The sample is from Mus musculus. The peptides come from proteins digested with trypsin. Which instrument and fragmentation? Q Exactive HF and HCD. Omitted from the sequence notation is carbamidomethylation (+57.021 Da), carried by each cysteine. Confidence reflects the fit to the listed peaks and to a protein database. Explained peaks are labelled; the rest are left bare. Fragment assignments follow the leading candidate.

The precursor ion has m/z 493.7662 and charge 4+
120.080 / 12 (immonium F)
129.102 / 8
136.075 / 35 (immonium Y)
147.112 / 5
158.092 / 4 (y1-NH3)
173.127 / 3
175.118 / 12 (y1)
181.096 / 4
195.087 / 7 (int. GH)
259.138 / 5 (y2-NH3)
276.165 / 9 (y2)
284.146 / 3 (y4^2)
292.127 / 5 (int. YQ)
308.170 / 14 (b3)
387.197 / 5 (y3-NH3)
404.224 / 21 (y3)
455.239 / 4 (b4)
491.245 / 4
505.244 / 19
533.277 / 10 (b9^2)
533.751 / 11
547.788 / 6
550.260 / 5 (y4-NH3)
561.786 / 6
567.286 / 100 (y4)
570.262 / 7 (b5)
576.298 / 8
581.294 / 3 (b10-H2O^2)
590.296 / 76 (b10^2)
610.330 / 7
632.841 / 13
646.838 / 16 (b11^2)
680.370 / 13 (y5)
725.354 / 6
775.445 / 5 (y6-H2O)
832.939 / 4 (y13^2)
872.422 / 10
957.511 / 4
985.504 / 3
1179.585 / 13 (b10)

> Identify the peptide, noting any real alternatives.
{"IGHFDIRPENIIYQTR": "99%"}

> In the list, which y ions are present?
y1, y2, y3, y4, y5 and y13.

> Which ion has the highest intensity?
The ion y4 accounts for m/z 567.286: the last 4 residues (YQTR), charge 1+.

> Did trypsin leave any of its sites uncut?
No site was missed.